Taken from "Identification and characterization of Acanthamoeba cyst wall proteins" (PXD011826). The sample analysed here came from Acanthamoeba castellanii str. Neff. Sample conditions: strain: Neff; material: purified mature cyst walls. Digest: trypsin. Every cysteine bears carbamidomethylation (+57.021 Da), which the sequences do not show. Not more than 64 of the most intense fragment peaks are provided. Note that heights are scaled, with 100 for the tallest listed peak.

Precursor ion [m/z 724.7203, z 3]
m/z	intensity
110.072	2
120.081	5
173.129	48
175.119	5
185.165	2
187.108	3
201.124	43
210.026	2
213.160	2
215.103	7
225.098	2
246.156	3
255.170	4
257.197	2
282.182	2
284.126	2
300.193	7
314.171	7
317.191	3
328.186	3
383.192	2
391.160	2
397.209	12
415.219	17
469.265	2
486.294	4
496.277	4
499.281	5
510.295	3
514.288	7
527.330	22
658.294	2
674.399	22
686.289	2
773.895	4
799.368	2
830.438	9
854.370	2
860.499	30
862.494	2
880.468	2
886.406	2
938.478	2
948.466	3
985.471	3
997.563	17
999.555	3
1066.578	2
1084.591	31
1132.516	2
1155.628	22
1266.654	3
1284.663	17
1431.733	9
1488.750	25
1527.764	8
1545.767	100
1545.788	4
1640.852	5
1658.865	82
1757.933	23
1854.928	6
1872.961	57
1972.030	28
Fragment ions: 175.119: y1 +R, 246.156: y2 +A, 317.191: y3 +A, 527.330: y5 +PL, 674.399: y6 +F, 860.499: y8 +SV, 997.563: y9 +H, 499.281: y9++, 1084.591: y10 +S, 1155.628: y11 +A, 1284.663: y12 +E, 1431.733: y13 +F, 1488.750: y14 +G, 1545.788: y15 +G, 1658.865: y16 +L, 1757.933: y17 +V, 1872.961: y18 +D, 1972.030: y19 +V, 201.124: b2 +SL, 300.193: b3 +V, 415.219: b4 +D, 514.288: b5 +V, 1066.578: y10-H2O, 1266.654: y12-H2O, 1527.764: y15-H2O, 1640.852: y16-H2O, 282.182: b3-H2O, 397.209: b4-H2O, 496.277: b5-H2O, 173.129: a2, 486.294: a5, 185.165: internal LV-CO, 187.108: internal SV, 213.160: internal LV, 215.103: internal VD, 225.098: internal SH, 314.171: internal VDV, 328.186: internal LVD, 391.160: internal GGFE, 110.072: imm(H), 120.081: imm(F)
ID: SLVDVLGGFEASHSVFPLAAR
How sure: 99%
Not ruled out: none found
Elemental formula: C99H154N26O29
Theoretical neutral mass: 2171.1375 Da
Intensity explained: 79%
Source protein: CBS domain containing protein (ACA1_012970, L8H720)
Organism: Acanthamoeba castellanii